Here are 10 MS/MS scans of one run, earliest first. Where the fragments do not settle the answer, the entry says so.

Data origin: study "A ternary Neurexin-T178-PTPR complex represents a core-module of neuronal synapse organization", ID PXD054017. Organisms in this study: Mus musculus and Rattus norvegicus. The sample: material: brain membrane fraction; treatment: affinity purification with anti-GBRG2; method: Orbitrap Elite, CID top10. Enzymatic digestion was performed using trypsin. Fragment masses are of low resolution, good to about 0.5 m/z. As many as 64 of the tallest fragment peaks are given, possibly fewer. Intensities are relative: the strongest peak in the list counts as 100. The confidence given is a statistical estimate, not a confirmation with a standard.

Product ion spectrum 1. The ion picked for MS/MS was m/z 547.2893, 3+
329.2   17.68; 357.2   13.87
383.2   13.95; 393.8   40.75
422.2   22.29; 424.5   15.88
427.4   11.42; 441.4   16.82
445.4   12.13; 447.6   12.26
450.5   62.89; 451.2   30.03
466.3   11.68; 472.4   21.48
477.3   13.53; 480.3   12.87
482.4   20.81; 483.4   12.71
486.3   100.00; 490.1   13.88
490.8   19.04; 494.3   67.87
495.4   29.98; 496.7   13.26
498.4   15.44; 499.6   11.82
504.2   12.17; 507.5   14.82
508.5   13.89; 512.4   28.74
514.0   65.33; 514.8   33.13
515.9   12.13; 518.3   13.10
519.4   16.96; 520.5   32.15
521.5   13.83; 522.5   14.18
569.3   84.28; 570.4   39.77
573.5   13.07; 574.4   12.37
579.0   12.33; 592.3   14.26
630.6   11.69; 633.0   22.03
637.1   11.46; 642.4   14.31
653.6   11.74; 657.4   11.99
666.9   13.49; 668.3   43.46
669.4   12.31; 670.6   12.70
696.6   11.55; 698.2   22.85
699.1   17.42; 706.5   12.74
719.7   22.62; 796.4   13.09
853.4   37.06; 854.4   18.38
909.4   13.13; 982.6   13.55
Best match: RTVHYEGGAVSVHAR as its M+1 isotope (confidence 99%)
Bonds covered: 10 of 14
Identified fragments: 486.3 b9++; 569.3 y5; 494.3 b4; 450.5 b8++; 668.3 y6; 393.8 b6++; 570.4 y5 isotope; 853.4 y9; 495.4 b4 isotope; 422.2 b7++; 482.4 y4; 854.4 y9 isotope; 329.2 a3 or b5++; 383.2 y3; 357.2 b3; 982.6 y10; 477.3 b4-NH3 or b9-H2O++; 796.4 y8; 573.5 y11++; 669.4 y6 isotope; 657.4 b5; 466.3 a4; 427.4 y9++

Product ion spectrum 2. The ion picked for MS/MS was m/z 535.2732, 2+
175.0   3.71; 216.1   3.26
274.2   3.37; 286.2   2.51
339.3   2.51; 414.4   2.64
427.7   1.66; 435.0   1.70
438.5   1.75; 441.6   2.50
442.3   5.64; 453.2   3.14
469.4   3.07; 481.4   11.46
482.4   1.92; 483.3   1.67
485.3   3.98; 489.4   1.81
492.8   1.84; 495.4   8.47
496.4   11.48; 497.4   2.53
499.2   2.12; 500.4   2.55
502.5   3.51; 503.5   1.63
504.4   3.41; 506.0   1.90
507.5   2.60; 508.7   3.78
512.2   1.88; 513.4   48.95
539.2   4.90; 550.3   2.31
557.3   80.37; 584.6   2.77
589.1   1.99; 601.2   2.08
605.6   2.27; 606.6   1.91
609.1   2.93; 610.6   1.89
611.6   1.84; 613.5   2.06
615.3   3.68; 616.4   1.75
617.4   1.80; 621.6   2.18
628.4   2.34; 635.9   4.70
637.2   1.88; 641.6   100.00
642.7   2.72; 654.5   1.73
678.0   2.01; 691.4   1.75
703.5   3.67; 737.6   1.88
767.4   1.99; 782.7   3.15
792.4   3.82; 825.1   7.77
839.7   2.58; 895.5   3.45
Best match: [Formyl]-RQEDPLQR (confidence 70%)
Identified fragments: 557.3 b4; 513.4 y4; 496.4 y4-NH3; 495.4 y4-H2O; 442.3 b3; 539.2 b4-H2O; 175.0 y1; 895.5 b7; 497.4 y4-NH3 isotope; 286.2 y2-NH3; 628.4 y5; 767.4 b6

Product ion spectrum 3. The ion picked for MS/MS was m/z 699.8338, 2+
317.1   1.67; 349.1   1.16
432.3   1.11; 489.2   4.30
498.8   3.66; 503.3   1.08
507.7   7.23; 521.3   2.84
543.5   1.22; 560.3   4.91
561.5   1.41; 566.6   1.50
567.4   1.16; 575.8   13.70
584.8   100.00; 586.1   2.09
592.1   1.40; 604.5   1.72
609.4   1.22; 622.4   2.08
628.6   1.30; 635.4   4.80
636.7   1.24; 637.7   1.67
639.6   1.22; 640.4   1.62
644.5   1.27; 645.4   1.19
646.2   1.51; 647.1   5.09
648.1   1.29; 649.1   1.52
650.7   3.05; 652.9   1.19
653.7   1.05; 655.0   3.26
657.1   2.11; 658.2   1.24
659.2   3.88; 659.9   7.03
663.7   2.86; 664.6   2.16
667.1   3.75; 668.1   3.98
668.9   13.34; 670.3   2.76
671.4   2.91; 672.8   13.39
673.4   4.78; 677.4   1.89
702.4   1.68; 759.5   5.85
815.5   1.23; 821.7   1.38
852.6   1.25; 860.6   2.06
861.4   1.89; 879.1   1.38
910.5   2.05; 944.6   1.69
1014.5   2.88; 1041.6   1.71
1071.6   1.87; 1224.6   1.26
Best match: [Formyl]-TTPGPGTAQAGDAAR (confidence 70%); alternatively T[Formyl]TPGPGTAQAGDAAR (confidence 10%)
Protein's organism: Mus musculus
Identified fragments, assuming the first: 584.8 y13++; 575.8 y13-H2O++; 507.7 y11++; 759.5 y8; 560.3 y6; 635.4 y14++; 489.2 y5; 671.4 y7-NH3; 1014.5 y11; 521.3 b6-H2O; 670.3 y7-H2O; 622.4 b7-H2O; 860.6 y9; 910.5 b10; 561.5 y6 isotope

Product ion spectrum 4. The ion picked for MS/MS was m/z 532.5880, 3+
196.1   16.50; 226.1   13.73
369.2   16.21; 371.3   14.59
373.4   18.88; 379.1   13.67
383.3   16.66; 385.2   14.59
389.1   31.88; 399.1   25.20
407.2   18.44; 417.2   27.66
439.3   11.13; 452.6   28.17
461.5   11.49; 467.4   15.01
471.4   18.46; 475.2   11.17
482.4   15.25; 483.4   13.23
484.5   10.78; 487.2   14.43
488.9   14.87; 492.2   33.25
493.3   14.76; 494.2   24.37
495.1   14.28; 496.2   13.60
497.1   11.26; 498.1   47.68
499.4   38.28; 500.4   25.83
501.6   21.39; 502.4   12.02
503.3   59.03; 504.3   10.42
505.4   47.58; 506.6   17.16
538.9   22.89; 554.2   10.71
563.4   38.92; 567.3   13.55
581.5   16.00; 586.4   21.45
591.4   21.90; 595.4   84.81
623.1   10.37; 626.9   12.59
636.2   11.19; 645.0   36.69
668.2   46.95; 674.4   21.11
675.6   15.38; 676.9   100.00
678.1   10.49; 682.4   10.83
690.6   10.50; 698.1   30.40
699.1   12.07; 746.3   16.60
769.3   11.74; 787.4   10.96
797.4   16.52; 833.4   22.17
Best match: [Formyl]-SKYLATASTM[Oxidation]DHAR (confidence 55%); alternatively S[Formyl]KYLATASTM[Oxidation]DHAR (confidence 20%); alternatively SK[Formyl]YLATASTM[Oxidation]DHAR (confidence 15%)
Identified fragments, assuming the first: 676.9 y12++; 595.4 y11++; 503.3 y9++; 498.1 y4; 645.0 y5; 389.1 b3-H2O; 452.6 y8++; 538.9 y10++; 833.4 y7; 591.4 b5; 407.2 b3; 383.3 y3; 746.3 y6; 226.1 b2-H2O; 379.1 a3

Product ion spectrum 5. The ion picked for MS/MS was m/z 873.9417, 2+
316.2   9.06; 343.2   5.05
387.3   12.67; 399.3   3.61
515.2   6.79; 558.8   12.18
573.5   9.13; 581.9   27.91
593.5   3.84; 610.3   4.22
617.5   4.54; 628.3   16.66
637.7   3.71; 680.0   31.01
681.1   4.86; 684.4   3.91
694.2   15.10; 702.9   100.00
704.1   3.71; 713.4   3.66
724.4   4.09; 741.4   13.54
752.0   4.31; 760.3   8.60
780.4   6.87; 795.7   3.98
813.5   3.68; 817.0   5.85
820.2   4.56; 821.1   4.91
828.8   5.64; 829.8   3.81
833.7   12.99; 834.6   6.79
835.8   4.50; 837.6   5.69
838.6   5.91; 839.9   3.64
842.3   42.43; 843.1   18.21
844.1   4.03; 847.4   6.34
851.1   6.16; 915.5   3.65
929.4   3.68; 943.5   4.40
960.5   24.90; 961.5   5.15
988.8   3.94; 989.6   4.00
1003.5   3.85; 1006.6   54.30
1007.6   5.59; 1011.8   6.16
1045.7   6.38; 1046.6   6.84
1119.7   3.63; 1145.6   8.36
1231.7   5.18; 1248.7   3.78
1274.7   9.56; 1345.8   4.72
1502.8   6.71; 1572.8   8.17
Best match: NLDIERPT[Formyl]YTNLNR (confidence 80%); alternatively NLDIERPTYT[Formyl]NLNR (confidence 5%)
Identified fragments, assuming the first: 702.9 y11++; 1006.6 y8; 581.9 y9++; 694.2 y11-H2O++; 741.4 b6; 1274.7 y10-NH3; 760.3 y12++; 1145.6 y9-NH3; 1572.8 b13; 780.4 y6; 1502.8 y12-NH3; 838.6 b7; 817.0 y13++; 1007.6 y8 isotope; 1231.7 b10; 343.2 b3; 1345.8 b11; 617.5 y5; 724.4 b6-NH3; 989.6 y8-NH3; 713.4 a6

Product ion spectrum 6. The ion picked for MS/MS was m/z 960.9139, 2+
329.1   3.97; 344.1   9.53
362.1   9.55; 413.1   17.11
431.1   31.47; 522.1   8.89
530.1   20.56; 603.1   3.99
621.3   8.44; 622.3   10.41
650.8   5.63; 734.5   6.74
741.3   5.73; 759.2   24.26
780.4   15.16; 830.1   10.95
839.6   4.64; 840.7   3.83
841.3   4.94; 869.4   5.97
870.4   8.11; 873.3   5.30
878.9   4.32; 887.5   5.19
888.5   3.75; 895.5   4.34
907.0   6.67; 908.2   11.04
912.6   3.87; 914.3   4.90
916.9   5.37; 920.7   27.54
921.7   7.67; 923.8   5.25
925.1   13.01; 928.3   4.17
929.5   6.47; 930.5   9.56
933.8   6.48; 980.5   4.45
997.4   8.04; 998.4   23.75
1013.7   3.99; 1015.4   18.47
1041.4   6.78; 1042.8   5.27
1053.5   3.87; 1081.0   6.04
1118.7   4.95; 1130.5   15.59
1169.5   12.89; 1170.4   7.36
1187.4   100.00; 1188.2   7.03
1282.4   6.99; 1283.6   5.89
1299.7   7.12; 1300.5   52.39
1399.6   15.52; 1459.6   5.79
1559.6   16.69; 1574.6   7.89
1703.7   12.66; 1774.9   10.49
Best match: [Formyl]-FSVC[Carbamidomethyl]VLGDQQHC[Carbamidomethyl]DEAK (confidence 75%); alternatively FS[Formyl]VC[Carbamidomethyl]VLGDQQHC[Carbamidomethyl]DEAK (confidence 10%)
Identified fragments, assuming the first: 1187.4 y10; 1300.5 y11; 759.2 y6; 998.4 y8-NH3; 1015.4 y8; 1559.6 y13; 1130.5 y9; 1399.6 y12; 780.4 y13++; 1169.5 y10-H2O; 1703.7 b14; 830.1 y14++; 1774.9 b15; 622.3 y5; 362.1 b3; 344.1 b3-H2O; 522.1 b4; 621.3 b5; 870.4 y7-NH3; 997.4 y8-H2O; 1574.6 b13; 1299.7 b11; 734.5 b6; 869.4 y7-H2O; 1459.6 b12; 741.3 y6-H2O; 873.3 y15++; 603.1 b5-H2O; 329.1 y3-H2O

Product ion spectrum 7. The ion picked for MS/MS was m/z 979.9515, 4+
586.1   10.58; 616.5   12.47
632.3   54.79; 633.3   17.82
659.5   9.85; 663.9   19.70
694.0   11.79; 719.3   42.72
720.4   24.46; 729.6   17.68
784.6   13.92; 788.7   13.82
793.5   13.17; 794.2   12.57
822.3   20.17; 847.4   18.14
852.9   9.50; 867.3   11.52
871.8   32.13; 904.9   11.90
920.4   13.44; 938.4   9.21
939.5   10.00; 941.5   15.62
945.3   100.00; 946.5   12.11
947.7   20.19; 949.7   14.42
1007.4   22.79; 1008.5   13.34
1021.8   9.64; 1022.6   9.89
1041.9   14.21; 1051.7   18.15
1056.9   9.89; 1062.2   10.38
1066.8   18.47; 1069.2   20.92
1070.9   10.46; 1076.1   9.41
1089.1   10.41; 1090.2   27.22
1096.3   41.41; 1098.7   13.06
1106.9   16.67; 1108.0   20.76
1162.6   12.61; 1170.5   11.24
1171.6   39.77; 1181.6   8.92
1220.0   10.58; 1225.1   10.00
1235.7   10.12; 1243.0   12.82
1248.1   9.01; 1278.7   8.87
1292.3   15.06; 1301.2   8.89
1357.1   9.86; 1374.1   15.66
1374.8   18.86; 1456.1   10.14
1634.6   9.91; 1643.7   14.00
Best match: EQPRPHVSVNSLLQGVDANGLQN[Deamidated]GSM[Oxidation]YC[Carbamidomethyl]QSPEC[Carbamidomethyl]AR as its M+1 isotope (confidence 65%); alternatively EQPRPHVSVNSLLQGVDAN[Deamidated]GLQNGSM[Oxidation]YC[Carbamidomethyl]QSPEC[Carbamidomethyl]AR as its M+1 isotope (confidence 15%)
Protein's organism: Mus musculus
Identified fragments, assuming the first: 632.3 y5; 719.3 y6; 871.8 b16++; 720.4 y6 isotope; 1007.4 y8; 822.3 b15++; 847.4 y7; 633.3 y5 isotope; 729.6 b13++; 1106.9 b21++; 1374.1 b26++; 788.7 y13++; 1008.5 y8 isotope; 793.5 b14++; 616.5 b11++; 867.3 b25+++; 1170.5 y9; 659.5 y10++; 852.9 y14++

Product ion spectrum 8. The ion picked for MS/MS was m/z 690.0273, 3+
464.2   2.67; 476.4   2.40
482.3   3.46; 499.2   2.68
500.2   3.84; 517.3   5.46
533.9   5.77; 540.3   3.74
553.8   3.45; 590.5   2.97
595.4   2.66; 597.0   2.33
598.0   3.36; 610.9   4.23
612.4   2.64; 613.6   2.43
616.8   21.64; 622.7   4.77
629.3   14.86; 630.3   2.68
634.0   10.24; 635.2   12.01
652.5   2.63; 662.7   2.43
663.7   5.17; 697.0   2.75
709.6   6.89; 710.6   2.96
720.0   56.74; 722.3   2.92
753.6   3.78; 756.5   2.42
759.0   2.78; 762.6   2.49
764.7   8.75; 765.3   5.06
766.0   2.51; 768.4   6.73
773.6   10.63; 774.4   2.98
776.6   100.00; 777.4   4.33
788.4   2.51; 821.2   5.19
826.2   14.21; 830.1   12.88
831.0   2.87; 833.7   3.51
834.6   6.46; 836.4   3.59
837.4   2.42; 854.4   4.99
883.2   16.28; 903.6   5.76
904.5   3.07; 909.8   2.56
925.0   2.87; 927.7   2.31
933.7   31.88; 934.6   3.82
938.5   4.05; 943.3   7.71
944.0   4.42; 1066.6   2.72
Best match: TTTNVLGDSLGAGIVEHLS[Formyl]R (confidence 85%)
Bonds covered: 9 of 19
Identified fragments: 776.6 y15++; 720.0 y14++; 933.7 y18++; 616.8 y18-H2O+++; 883.2 y17++; 826.2 y16++; 634.0 y12++; 764.7 b16++; 768.4 y6; 517.3 b5; 540.3 y4; 1066.6 y10

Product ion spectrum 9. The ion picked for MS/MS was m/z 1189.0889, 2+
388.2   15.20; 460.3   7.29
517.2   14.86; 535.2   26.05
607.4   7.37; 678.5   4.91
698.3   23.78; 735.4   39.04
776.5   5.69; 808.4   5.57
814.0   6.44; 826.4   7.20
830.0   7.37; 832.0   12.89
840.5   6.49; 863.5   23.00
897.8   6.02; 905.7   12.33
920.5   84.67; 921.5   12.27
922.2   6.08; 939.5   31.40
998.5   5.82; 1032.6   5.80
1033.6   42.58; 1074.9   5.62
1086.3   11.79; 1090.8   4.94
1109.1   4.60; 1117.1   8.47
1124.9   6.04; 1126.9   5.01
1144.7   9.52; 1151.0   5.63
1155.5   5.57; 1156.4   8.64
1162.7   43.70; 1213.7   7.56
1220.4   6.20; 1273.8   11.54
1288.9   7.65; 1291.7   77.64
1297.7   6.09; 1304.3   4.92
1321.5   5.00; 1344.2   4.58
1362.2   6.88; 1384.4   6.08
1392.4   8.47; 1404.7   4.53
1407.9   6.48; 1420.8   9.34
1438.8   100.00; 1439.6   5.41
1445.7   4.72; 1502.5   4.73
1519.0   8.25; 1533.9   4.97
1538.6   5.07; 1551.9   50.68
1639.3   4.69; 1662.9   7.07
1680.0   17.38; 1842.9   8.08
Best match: [Formyl]-FTEEYQLFEELGKGAFSVVR (confidence 55%); alternatively FT[Formyl]EEYQLFEELGKGAFSVVR (confidence 25%)
Identified fragments, assuming the first: 1438.8 y13; 920.5 y9; 1291.7 y12; 1551.9 y14; 1162.7 y11; 1033.6 y10; 735.4 y7; 939.5 b7; 535.2 b4; 698.3 b5; 863.5 y8; 1680.0 y15; 388.2 b3-H2O; 517.2 b4-H2O; 1144.7 y11-H2O; 1420.8 y13-H2O; 1842.9 y16; 607.4 y5; 460.3 y4; 826.4 b6; 1662.9 y15-NH3; 840.5 y15++; 776.5 y14++; 808.4 b6-H2O; 1533.9 y14-H2O; 678.5 y6

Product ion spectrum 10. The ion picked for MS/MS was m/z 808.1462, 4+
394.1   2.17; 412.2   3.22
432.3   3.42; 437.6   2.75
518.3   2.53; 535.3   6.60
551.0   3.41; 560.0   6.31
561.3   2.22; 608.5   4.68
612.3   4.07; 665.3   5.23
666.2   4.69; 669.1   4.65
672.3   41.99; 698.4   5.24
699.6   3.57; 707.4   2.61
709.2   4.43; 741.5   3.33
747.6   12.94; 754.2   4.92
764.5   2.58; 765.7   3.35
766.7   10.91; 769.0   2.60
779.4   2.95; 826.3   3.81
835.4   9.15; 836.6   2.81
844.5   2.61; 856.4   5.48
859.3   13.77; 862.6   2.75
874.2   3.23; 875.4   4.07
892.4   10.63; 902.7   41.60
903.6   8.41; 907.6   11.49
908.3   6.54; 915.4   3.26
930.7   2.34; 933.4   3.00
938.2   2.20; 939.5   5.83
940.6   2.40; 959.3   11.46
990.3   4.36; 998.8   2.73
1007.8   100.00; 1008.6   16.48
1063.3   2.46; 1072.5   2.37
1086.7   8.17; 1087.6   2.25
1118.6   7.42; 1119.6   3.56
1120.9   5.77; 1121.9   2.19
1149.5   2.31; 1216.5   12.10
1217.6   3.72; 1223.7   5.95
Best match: GGGGGGS[Phospho]PGPTAGPEPLSLPGILHFIQHEWAR (confidence 85%)
Bonds covered: 13 of 31
Identified fragments: 1007.8 y17++; 672.3 y17+++; 902.7 y15++; 859.3 y14++; 747.6 y19+++; 1216.5 b15; 907.6 y25+++; 959.3 y16++; 766.7 y20+++; 892.4 b13-H3PO4; 835.4 b12-H3PO4; 1086.7 y8; 1118.6 b15-H3PO4; 1223.7 y9; 939.5 y7; 698.4 y5; 990.3 b13; 1119.6 b15-H3PO4 isotope; 432.3 y3; 412.2 b7-H3PO4; 933.4 b12; 836.6 b12-H3PO4 isotope; 764.5 b11-H3PO4; 940.6 y7 isotope; 1087.6 y8 isotope; 561.3 y4